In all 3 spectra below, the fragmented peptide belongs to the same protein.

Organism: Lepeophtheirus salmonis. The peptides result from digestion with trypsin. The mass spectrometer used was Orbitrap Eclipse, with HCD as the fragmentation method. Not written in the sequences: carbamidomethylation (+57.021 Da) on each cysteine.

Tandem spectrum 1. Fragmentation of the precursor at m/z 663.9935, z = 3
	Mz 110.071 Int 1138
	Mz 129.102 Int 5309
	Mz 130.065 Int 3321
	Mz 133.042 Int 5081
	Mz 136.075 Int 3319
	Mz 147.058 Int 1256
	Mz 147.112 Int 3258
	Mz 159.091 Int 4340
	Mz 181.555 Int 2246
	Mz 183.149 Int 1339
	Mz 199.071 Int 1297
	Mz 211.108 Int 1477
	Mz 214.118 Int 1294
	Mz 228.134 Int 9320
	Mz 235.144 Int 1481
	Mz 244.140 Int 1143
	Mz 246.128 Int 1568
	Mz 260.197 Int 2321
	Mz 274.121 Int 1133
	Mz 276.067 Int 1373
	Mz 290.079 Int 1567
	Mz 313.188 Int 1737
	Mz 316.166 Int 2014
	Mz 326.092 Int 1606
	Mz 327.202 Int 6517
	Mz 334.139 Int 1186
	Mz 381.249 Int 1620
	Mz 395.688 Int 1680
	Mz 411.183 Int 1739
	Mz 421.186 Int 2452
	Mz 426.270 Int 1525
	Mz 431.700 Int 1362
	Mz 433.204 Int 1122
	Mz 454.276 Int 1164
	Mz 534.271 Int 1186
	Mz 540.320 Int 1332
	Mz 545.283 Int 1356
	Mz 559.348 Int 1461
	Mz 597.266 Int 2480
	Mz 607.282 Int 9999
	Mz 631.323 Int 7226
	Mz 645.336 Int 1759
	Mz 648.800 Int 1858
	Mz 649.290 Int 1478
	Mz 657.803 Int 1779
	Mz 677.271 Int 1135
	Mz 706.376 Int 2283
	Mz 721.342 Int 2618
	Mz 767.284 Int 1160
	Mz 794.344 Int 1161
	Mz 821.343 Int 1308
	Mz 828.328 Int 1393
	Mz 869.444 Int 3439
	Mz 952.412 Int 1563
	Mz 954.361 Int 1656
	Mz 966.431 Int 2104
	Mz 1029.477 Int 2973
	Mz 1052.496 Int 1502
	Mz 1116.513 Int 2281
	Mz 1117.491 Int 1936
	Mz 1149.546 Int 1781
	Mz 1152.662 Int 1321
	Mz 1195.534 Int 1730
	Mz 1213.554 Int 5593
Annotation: 147.112 is y1 | 260.197 is y2 | 559.348 is y5 | 706.376 is y6 | 869.444 is y7 | 1029.477 is y8 | 1116.513 is y9 | 1213.554 is y10 | 607.282 is y10^2+ | 657.803 is y11^2+ | 228.134 is b2 | 327.202 is b3 | 426.270 is b4 | 129.102 is y1-18 | 648.800 is y11-18^2+ | 649.290 is y11-17^2+ | 211.108 is b2-17 | 214.118 is internal NV | 313.188 is internal NVV | 133.042 is imm(C(cam)) | 136.075 is imm(Y)
Likeliest peptide: LNVVYSTPSCYM(+15.99)EAVLK (0.99)

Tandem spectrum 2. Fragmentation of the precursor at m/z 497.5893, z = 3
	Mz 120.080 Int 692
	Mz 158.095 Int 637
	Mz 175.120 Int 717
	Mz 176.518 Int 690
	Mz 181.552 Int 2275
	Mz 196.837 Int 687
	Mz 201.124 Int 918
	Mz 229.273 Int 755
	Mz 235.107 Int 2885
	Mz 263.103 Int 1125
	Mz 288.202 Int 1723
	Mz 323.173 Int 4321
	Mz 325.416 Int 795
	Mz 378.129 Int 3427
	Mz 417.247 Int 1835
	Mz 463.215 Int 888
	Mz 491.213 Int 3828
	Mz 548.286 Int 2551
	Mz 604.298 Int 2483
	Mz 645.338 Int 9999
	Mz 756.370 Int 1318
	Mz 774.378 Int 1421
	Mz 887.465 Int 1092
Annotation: 175.120 is y1 | 288.202 is y2 | 417.247 is y3 | 548.286 is y4 | 645.338 is y5 | 323.173 is y5^2+ | 774.378 is y6 | 887.465 is y7 | 263.103 is b2 | 378.129 is b3 | 491.213 is b4 | 604.298 is b5 | 158.095 is y1-17 | 756.370 is y6-18 | 235.107 is a2 | 120.080 is imm(F)
Likeliest peptide: DFDILLEPMEIR (0.99)

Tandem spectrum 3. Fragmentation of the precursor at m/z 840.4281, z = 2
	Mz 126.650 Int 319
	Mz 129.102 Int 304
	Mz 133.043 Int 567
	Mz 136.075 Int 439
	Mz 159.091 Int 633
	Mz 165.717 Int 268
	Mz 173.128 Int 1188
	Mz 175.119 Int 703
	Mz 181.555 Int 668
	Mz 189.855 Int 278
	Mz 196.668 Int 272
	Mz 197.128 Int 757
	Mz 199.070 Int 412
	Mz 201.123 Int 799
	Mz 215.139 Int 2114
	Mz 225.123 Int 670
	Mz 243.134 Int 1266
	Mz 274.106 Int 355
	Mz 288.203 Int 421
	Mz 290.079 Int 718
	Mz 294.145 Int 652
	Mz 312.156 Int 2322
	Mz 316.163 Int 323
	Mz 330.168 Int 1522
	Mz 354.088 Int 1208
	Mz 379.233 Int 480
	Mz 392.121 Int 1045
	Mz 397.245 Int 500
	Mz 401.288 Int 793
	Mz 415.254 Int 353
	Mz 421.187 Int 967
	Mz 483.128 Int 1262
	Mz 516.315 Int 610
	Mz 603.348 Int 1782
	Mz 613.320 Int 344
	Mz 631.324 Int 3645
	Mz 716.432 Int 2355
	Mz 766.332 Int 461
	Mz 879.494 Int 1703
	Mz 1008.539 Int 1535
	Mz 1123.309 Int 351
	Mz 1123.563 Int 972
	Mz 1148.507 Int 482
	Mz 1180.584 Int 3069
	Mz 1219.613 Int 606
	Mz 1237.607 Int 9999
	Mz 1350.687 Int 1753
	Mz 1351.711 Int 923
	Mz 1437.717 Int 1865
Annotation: 175.119 is y1 | 288.203 is y2 | 401.288 is y3 | 516.315 is y4 | 603.348 is y5 | 716.432 is y6 | 879.494 is y7 | 1008.539 is y8 | 1123.563 is y9 | 1180.584 is y10 | 1237.607 is y11 | 1350.687 is y12 | 1437.717 is y13 | 243.134 is b2 | 330.168 is b3 | 225.123 is b2-18 | 312.156 is b3-18 | 215.139 is a2 | 173.128 is internal LS-28 | 201.123 is internal LS | 136.075 is imm(Y)
Likeliest peptide: ELSLGGDEYLSDIIR (0.99)

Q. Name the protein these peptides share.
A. Alpha-mannosidase (A0A0K2U4U2).

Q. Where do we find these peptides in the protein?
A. LNVVYSTPSCYMEAVLK (312-328), ELSLGGDEYLSDIIR (896-910), DFDILLEPMEIR (911-922).

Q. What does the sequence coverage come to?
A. Residue count: 44 covered of 927 total (5%).